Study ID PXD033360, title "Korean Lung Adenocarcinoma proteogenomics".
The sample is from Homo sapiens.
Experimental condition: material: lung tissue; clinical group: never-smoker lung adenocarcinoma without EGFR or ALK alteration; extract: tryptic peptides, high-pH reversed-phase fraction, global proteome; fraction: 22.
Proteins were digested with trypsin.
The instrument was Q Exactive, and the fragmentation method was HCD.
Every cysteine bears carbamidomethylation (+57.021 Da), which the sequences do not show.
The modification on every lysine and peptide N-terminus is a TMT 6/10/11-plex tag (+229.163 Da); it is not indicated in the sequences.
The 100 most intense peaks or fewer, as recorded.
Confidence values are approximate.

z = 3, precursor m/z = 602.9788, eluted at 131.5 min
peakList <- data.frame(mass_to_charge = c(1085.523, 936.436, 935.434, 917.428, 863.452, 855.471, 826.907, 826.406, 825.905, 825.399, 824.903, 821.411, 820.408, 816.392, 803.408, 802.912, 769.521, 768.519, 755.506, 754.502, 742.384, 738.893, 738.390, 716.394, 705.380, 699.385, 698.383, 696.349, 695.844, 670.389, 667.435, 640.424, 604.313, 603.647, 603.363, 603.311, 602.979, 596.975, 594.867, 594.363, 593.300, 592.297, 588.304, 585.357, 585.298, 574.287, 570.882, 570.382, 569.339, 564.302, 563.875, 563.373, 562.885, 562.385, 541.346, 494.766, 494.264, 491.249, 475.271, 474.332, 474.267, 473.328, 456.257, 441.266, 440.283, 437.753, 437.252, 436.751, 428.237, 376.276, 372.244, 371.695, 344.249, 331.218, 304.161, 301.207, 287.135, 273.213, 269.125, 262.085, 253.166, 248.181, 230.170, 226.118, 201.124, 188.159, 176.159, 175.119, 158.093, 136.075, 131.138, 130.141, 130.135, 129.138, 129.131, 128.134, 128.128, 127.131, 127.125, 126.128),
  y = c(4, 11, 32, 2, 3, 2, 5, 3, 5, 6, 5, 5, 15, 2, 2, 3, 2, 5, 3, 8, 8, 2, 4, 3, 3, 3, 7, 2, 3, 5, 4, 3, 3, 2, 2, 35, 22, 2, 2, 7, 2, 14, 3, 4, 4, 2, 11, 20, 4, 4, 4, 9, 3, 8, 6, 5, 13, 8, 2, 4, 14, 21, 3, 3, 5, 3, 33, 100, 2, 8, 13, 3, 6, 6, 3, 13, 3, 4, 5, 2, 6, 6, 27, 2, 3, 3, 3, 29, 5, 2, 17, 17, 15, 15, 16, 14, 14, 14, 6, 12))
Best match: TCTLDDLREGIER [0.99]
Modifications: only the fixed ones; Elemental formula: C71[13C]4H128N21[15N]O27S; Theoretical neutral mass: 1805.9145 Da; Matched intensity: 68%; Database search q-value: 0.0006; From protein: Intermembrane lipid transfer protein VPS13C (VPS13C, Q709C8); Protein positions: 1997-2009; Species: Homo sapiens; Precursor neutral mass: 1805.915 Da
Fragment assignments: 175.119 y1, 304.161 y2, 474.267 y4, 436.751 y7++, 494.264 y8++, 331.218 b1, 491.249 b2, 592.297 b3, 705.380 b4, 820.408 b5, 935.434 b6, 695.844 b10++, 158.093 y1-NH3, 287.135 y2-NH3, 456.257 y4-H2O, 585.298 y5-H2O, 742.384 y6-NH3, 371.695 y6-NH3++, 855.471 y7-NH3, 428.237 y7-NH3++, 1085.523 y9-NH3, 574.287 b3-H2O, 917.428 b6-H2O, 564.302 a3, 596.975 precursor-H2O+++, 602.979 precursor+++, 262.085 internal CT, 230.170 whole tag, 126.128 reporter, 127.125 reporter, 127.131 reporter, 128.128 reporter, 128.134 reporter, 129.131 reporter, 129.138 reporter, 130.135 reporter, 130.141 reporter, 131.138 reporter, 437.252 y7++ isotope, 437.753 y7++ 2nd isotope, 475.271 y4 isotope, 494.766 y8++ isotope, 593.300 b3 isotope, 603.311 precursor+++ isotope, 603.647 precursor+++ 2nd isotope, 696.349 b10++ isotope, 821.411 b5 isotope, 936.436 b6 isotope